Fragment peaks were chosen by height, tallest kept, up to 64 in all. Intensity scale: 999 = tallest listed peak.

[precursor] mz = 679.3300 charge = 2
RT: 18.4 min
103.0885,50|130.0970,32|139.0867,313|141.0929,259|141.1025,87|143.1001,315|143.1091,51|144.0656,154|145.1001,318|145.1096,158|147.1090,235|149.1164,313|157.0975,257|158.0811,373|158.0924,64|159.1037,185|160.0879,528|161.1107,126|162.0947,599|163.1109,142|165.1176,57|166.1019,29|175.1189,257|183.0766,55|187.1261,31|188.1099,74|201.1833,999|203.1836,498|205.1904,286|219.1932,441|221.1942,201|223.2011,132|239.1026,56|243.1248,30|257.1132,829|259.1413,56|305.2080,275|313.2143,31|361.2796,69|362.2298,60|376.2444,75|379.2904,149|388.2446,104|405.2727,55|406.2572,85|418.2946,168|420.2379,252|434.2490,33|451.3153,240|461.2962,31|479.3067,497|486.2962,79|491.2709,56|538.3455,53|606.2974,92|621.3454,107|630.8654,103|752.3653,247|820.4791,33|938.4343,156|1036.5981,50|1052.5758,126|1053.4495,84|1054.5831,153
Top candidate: unidentified

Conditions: The sample comes from Homo sapiens. Sample details: material: uterosacral ligament connective tissue. Protease used: trypsin. Measurements were performed with Q Exactive as the instrument.